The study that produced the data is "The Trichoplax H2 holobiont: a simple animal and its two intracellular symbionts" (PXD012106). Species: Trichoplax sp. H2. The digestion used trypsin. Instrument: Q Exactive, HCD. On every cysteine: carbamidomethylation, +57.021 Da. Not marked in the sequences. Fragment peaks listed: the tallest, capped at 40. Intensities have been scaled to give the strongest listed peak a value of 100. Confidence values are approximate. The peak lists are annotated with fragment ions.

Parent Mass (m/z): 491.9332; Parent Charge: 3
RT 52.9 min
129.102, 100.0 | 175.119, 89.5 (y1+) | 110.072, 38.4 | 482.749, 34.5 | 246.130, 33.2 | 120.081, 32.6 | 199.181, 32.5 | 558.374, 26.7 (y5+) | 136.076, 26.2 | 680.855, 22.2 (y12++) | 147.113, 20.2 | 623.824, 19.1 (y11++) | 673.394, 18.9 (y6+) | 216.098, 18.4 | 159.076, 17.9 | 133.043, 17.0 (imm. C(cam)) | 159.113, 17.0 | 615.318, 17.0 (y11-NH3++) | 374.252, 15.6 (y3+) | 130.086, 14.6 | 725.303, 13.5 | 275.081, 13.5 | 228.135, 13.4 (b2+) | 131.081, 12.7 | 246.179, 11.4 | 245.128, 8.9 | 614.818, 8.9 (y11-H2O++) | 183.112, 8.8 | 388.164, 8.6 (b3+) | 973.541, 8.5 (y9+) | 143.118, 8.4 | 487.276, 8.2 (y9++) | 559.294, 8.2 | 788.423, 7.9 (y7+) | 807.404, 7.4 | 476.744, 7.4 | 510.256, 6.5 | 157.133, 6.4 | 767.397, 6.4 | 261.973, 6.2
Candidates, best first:
#1 INCIGKDN(deam)AIAKR 99%
Molecular formula: C61H108N20O20S | Intensity explained: 36% | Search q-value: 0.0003 | Protein match: Lethal giant larvae homologue 2 domain-containing protein (TRIADDRAFT_31093, B3S8G3) | Protein positions: 831-843